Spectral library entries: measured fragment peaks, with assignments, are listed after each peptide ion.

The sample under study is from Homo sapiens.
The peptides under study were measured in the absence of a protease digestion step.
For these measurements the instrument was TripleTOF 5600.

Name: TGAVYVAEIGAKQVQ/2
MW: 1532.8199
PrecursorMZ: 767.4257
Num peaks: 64
129.103 32
136.075 16 immonium Y
147.077 18 y1
159.076 21 b2
185.092 15
230.114 100 b3
235.140 28
246.142 26 y2
263.137 32 int. VY
284.161 21
301.189 35 a4
329.177 36
329.186 25 b4
348.151 15
356.234 25
385.213 17
385.222 18 int. GAKQ
393.178 29
442.232 19
447.218 16
464.255 22
474.243 20 b5-H2O
484.283 37
492.243 34 b5
492.252 29
498.307 18
502.296 45 y4
573.302 15 b6-H2O
573.325 21
573.339 15 y5
591.310 23 b6
591.321 19
597.367 15
597.377 21
630.349 57
630.359 49 y6
630.373 50
662.346 19 b7
680.380 21
698.388 18
698.399 17
743.432 25
743.450 44 y7
791.398 24 b8
797.456 48
872.475 21 y8
872.495 53
896.525 24
904.484 26 b9
943.518 98 y9
943.535 69
960.515 22
1042.576 25
1042.595 53 y10
1059.585 30
1205.651 50 y11
1205.667 21
1205.681 49
1205.706 15
1287.645 18
1288.679 21 b13
1288.705 60
1387.764 43 b14
1387.791 22
Match probability: 0.99